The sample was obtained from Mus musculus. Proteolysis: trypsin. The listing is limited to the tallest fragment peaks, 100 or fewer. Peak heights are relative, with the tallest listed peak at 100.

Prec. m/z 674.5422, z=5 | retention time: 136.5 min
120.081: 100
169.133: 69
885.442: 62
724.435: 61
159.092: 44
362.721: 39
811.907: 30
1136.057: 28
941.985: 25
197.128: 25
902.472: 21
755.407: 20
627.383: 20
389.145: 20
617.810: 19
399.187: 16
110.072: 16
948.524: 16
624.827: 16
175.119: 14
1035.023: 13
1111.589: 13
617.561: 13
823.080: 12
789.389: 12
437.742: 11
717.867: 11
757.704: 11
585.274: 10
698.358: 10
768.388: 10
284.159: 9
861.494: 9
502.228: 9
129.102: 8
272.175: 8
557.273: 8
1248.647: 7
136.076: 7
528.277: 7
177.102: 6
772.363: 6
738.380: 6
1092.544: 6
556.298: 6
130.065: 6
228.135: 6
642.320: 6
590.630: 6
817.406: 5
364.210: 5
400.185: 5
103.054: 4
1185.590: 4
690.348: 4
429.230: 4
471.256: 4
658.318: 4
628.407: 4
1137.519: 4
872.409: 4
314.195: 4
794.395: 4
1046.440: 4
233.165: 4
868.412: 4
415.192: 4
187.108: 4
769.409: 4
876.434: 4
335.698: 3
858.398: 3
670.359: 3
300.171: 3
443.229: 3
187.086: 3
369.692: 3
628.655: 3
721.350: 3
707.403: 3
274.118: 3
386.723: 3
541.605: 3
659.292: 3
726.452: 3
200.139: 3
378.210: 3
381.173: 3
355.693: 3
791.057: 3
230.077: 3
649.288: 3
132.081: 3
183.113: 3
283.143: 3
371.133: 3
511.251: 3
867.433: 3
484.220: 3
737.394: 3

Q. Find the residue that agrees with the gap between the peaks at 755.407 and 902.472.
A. The difference is 147.065, which corresponds to phenylalanine (F), residue mass 147.068.

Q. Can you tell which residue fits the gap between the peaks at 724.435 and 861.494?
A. A gap of 137.059 fits histidine (H), residue mass 137.059.

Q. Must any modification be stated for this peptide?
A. No.

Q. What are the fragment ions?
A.
175.119  y1
627.383  y5
314.195  y5++
724.435  y6
362.721  y6++
861.494  y7
948.524  y8
1111.589  y9
556.298  y9++
1248.647  y10
624.827  y10++
717.867  y11++
768.388  y12++
811.907  y13++
541.605  y13+++
885.442  y14++
590.630  y14+++
941.985  y15++
1035.023  y16++
690.348  y16+++
1092.544  y17++
1136.057  y18++
757.704  y18+++
1185.590  y19++
823.080  y20+++
228.135  b2
471.256  b4
755.407  b7
378.210  b7++
902.472  b8
707.403  y6-NH3
876.434  y14-H2O++
737.394  b7-H2O
738.380  b7-NH3
369.692  b7-NH3++
443.229  b8-NH3++
642.320  b12-NH3++
200.139  a2
169.133  internal-PV-CO
187.108  internal-VS
197.128  internal-PV
230.077  internal-DN
272.175  internal-WL-CO
284.159  internal-PVS
300.171  internal-WL
371.133  internal-SDW-H2O
389.145  internal-SDW
399.187  internal-PVSD
400.185  internal-DNLG
502.228  internal-SDWL
110.072  immonium H
120.081  immonium F
136.076  immonium Y
159.092  immonium W

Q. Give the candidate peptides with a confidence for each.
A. LNKDNLGFPVSDWLFSTWHYSHPPLLER (almost certain)

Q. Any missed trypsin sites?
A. 1, located after K3.

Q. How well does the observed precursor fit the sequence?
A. Theoretical m/z = 674.5428, thus error = -1.0 ppm.